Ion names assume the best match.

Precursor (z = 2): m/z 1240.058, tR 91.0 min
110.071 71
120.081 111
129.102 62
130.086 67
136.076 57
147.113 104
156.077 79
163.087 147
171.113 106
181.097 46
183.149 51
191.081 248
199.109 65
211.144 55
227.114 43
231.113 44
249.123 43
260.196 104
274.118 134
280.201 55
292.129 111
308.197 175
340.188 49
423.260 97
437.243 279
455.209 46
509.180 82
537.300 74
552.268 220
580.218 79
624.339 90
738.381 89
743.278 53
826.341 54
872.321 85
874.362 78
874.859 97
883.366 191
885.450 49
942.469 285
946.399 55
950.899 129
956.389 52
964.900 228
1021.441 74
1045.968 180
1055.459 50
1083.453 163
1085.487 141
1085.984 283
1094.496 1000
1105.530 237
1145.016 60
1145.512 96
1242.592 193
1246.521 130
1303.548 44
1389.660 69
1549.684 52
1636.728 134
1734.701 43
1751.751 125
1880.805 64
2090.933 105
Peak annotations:
147.113  y1 +K
260.196  y2 +L
423.260  y3 +Y
537.300  y4 +N
624.339  y5 +S
738.381  y6 +N
885.450  y7 +F
942.469  y8 +G
1105.530  y9 +Y
1242.592  y10 +H
1389.660  y11 +F
1549.684  y12 +C[Carbamidomethyl]
1636.728  y13 +S
1751.751  y14 +D
1880.805  y15 +E
2090.933  y17 +PL
1045.968  y17++
1094.496  y18++ +P
1145.016  y19++ +T
191.081  b1 +[Carbamyl]-F
292.129  b2 +T
129.102  y1-H2O
130.086  y1-NH3
1085.487  y18-H2O++
1085.984  y18-NH3++
274.118  b2-H2O
163.087  a1
171.113  TP-CO internal
181.097  TP-H2O internal
183.149  PL-CO internal
199.109  TP internal
211.144  PL internal
308.197  PPL internal
340.188  PLE internal
437.243  PPLE internal
552.268  PPLED internal
110.071  imm H
120.081  imm F
136.076  imm Y
1145.512  y19++ isotope
Leading candidate: [Carbamyl]-FTPPLEDSC[Carbamidomethyl]FHYGFNSNYLK
ID confidence: 99%
Mods: carbamylation on the N-terminus and carbamidomethylation on C9; Chemical formula: C114H155N27O34S; Theoretical neutral mass: 2478.0950 Da; Intensity explained: 74%; Bond coverage: 18 of 19; From protein: Epoxide hydrolase 1 (EPHX1, P07099); Residues: 72-91; Order not shown by the fragments: P4-L5

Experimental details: The sample is from Homo sapiens. Recorded for this sample: material: liver tissue; method: LC-MS/MS, Q Exactive HF. Digestion: trypsin. The experiment used HCD for fragmentation.